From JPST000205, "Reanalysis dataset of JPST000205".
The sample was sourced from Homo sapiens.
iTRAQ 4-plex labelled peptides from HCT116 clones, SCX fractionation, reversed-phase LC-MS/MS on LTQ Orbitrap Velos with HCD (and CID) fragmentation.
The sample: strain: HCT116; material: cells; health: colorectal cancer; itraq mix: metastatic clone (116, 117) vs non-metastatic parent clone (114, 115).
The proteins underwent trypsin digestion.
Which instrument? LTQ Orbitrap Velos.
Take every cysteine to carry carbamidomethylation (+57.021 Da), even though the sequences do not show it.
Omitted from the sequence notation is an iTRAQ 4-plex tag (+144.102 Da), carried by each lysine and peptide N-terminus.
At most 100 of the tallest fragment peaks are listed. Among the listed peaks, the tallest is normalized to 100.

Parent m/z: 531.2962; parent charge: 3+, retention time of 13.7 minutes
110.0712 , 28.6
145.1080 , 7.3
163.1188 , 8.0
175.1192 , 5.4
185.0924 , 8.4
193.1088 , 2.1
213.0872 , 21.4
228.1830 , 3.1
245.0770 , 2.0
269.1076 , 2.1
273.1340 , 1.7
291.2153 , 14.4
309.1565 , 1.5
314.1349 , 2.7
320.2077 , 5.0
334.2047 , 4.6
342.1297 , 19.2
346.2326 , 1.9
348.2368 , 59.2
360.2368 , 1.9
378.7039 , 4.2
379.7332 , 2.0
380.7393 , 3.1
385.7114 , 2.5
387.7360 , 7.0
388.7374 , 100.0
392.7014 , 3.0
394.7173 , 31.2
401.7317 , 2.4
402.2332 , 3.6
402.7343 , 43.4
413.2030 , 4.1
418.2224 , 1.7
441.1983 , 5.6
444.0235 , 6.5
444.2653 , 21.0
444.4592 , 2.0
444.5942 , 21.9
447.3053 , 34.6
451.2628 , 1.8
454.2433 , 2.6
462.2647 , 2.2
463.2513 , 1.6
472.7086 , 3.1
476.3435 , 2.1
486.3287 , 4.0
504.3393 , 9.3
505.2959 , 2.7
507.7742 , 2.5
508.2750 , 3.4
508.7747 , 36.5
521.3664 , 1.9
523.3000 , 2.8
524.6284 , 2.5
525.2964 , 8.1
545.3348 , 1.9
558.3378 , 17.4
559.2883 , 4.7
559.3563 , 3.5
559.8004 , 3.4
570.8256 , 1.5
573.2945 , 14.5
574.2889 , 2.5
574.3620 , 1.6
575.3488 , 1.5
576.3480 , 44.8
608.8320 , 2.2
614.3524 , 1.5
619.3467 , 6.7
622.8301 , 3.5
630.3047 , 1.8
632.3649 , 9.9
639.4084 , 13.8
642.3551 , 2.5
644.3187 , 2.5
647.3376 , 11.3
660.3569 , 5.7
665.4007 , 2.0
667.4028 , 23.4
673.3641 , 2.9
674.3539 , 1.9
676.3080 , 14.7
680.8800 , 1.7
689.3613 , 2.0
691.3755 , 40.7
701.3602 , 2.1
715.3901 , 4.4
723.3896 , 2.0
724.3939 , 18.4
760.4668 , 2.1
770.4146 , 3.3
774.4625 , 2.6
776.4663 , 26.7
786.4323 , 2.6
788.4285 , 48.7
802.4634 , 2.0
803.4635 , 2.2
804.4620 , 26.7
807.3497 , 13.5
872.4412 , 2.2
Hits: {"SKYHPDEVGK": 0.99}
PTMs: only the fixed ones; Formula: C63[13C]9H114N17[15N]3O20; Monoisotopic mass: 1590.8731 Da; Bond coverage: 9 of 9; Measured neutral mass: 1590.867 Da; Order not shown by the fragments: none
Peak labels: 348.2368 = y(2)+ | 788.4285 = y(6)+ | 576.3480 = y(4)+ | 402.7343 = b(4)++ | 691.3755 = y(5)+ | 508.7747 = b(6)++ | 447.3053 = y(3)+ | 394.7173 = y(6)++ | 110.0712 = immonium H | 776.4663 = a(4)+ | 804.4620 = b(4)+ | 667.4028 = b(3)+ | 213.0872 = internal-PD | 342.1297 = internal-PDE | 558.3378 = y(4)-H2O+ | 573.2945 = b(7)++ | 291.2153 = y(1)+ | 639.4084 = a(3)+ | 504.3393 = b(2)+ | 185.0924 = internal-PD-CO | 525.2964 = precursor-H2O+++ | 145.1080 = cleaved tag | 441.1983 = internal-PDEV | 334.2047 = b(3)++ | 486.3287 = b(2)-H2O+ | 622.8301 = b(8)++ | 770.4146 = y(6)-H2O+ | 673.3641 = y(5)-H2O+ | 454.2433 = y(7)-H2O++ | 385.7114 = y(6)-H2O++ | 476.3435 = a(2)+ | 245.0770 = internal-DE | 674.3539 = y(5)-NH3+ | 451.2628 = b(5)++ | 680.8800 = y(9)++ | 463.2513 = y(7)++